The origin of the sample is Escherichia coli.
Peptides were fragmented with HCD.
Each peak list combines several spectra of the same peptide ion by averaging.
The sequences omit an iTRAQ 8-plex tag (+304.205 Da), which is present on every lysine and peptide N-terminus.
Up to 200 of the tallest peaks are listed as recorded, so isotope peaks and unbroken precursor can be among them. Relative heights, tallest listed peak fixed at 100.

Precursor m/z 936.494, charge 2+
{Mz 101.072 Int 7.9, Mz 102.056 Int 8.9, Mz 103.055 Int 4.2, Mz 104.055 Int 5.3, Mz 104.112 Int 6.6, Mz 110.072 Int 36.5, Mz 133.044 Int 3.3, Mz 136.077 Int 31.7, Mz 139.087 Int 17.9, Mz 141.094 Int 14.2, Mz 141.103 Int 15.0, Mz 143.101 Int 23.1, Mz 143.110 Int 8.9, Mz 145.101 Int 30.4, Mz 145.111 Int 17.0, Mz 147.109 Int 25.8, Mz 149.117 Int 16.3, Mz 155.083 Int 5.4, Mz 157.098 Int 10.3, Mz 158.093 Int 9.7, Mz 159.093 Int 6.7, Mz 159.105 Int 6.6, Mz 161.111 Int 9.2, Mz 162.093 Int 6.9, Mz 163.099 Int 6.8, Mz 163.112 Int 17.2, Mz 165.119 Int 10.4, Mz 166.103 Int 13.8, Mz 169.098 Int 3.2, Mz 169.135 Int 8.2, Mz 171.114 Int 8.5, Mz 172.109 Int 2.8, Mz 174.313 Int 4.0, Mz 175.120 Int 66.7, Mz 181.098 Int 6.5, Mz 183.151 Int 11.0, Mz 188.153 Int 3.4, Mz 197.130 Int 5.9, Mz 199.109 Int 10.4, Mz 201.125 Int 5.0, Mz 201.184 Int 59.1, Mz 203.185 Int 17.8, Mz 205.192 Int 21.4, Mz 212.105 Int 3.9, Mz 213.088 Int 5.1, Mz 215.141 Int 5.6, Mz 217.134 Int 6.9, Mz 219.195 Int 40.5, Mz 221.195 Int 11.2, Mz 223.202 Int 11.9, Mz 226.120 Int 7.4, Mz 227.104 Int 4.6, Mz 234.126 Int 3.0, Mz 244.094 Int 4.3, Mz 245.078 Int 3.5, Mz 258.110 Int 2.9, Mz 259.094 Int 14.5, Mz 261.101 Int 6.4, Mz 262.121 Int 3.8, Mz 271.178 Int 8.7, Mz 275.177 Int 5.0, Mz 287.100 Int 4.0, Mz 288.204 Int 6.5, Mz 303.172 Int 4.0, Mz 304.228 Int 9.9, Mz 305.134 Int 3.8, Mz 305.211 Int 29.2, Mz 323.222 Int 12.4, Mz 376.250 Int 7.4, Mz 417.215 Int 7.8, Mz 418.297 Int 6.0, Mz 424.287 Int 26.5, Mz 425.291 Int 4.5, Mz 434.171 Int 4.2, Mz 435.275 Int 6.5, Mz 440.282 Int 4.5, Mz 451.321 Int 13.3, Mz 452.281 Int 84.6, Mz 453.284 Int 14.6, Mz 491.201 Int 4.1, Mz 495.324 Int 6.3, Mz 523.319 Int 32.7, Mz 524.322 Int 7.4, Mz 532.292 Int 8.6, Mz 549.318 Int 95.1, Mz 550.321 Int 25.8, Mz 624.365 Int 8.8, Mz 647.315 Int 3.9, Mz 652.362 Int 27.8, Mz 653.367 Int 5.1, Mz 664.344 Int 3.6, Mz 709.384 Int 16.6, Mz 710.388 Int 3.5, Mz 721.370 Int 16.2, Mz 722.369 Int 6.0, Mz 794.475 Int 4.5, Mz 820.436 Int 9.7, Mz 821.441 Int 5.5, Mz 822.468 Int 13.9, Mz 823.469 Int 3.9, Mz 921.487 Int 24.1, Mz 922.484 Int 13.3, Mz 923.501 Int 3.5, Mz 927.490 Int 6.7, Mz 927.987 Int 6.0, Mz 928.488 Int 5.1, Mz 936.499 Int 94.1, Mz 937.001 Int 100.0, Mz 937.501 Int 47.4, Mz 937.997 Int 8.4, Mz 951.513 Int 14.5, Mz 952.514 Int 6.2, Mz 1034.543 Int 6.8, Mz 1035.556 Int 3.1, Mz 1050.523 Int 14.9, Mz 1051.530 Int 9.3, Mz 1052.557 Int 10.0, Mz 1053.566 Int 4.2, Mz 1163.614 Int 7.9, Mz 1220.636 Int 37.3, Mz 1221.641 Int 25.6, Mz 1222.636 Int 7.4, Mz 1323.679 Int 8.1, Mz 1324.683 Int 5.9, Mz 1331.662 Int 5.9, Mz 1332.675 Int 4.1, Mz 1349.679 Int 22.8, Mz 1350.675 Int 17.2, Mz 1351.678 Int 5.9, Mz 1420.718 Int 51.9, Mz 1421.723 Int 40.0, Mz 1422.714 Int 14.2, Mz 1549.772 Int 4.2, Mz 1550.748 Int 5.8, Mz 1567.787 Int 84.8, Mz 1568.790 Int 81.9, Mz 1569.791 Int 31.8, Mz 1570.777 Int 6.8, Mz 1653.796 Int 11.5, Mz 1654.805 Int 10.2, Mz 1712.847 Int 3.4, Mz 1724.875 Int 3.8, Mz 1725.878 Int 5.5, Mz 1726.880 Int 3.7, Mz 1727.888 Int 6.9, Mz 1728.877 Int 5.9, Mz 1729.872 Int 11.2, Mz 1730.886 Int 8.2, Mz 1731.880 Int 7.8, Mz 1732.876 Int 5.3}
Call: FAEGLETVGDNFLR
Reliability: 0.99
Modified residues: only the fixed ones; Chemical formula: C77[13C]7H130N21[15N]O26; Bonds covered: 13 of 13
Peak annotations: 102.056 imm. E, 157.098 internal-VG, 158.093 y1-NH3+, 171.114 internal-GL, 175.120 y1+, 201.125 internal-TV, 234.126 internal-NF-CO, 258.110 internal-AEG, 262.121 internal-NF, 271.178 y2-NH3+, 287.100 internal-GDN, 288.204 y2+, 305.211 cleaved tag, 424.287 a1+, 425.291 a1+ 13C, 434.171 internal-GDNF, 435.275 y3+, 452.281 b1+, 453.284 b1+ 13C, 495.324 a2+, 523.319 b2+, 524.322 b2+ 13C, 532.292 y4-NH3+, 549.318 y4+, 550.321 y4+ 13C, 624.365 a3+, 647.315 y5-NH3+, 652.362 b3+, 653.367 b3+ 13C, 664.344 y5+, 709.384 b4+, 710.388 b4+ 13C, 721.370 y6+, 722.369 y6+ 13C, 794.475 a5+, 820.436 y7+, 821.441 y7+ 13C, 822.468 b5+, 823.469 b5+ 13C, 921.487 y8+, 922.484 y8+ 13C, 923.501 y8+ 13C2, 927.490 prec-H2O++, 927.987 prec-H2O++ 13C, 928.488 prec-H2O++ 13C2, 936.499 prec++, 937.001 prec++ 13C, 937.501 prec++ 13C2, 937.997 prec++ 13C3, 951.513 b6+, 952.514 b6+ 13C, 1034.543 b7-H2O+, 1035.556 b7-H2O+ 13C, 1050.523 y9+, 1051.530 y9+ 13C, 1052.557 b7+, 1053.566 b7+ 13C, 1163.614 y10+, 1220.636 y11+, 1221.641 y11+ 13C, 1222.636 y11+ 13C2, 1323.679 b10+, 1324.683 b10+ 13C, 1331.662 y12-H2O+, 1332.675 y12-H2O+ 13C, 1349.679 y12+, 1350.675 y12+ 13C, 1351.678 y12+ 13C2, 1420.718 y13+, 1421.723 y13+ 13C, 1422.714 y13+ 13C2, 1567.787 b12-NH3+, 1568.790 b12-NH3+ 13C, 1569.791 b12-NH3+ 13C2, 1570.777 b12-NH3+ 13C3